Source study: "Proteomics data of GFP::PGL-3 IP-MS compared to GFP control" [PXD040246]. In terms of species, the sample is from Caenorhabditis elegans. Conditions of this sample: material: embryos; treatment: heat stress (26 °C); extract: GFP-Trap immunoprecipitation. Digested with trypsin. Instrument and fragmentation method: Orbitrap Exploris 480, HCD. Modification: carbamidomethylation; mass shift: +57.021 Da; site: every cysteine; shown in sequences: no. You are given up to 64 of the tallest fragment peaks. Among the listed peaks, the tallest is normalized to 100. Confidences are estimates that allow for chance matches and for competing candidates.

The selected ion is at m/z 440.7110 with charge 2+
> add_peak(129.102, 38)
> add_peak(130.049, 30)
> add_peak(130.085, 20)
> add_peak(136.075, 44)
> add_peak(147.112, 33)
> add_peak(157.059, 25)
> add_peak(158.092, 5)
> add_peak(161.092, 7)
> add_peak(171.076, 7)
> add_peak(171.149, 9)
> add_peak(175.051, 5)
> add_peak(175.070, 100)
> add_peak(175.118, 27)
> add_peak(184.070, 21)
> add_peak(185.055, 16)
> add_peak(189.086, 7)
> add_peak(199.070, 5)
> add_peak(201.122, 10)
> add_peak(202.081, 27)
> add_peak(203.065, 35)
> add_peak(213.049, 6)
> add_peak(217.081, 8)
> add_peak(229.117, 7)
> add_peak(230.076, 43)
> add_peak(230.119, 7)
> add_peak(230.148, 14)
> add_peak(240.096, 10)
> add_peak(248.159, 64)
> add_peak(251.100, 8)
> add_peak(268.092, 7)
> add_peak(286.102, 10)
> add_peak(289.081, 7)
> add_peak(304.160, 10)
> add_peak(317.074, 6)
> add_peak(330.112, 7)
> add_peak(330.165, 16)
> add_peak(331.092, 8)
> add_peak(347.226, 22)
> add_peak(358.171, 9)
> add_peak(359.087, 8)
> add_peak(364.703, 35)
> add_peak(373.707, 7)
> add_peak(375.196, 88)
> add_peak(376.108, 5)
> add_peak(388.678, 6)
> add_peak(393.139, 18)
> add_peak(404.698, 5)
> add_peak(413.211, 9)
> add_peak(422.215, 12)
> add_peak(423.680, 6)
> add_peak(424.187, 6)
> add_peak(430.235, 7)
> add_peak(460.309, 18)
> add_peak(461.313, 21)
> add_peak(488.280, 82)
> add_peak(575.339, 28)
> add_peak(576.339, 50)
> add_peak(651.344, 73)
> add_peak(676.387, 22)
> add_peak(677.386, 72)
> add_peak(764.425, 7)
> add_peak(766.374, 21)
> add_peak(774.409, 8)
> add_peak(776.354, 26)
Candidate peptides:
  NDYIAER | 99%
PTMs: none
Molecular formula: C37H57N11O14
Monoisotopic mass: 879.4086 Da
Backbone bonds with an ion: 6 of 6
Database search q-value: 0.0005
Protein's organism: Caenorhabditis elegans
Residues the ladder does not order: none
Peaks accounted for:
m/z 136.075: immonium Y
m/z 158.092: y1-NH3
m/z 175.118: y1
m/z 202.081: a2
m/z 213.049: b2-NH3
m/z 230.076: b2
m/z 304.160: y2
m/z 358.171: y3-NH3
m/z 375.196: y3
m/z 376.108: b3-NH3
m/z 393.139: b3
m/z 488.280: y4
m/z 651.344: y5
m/z 766.374: y6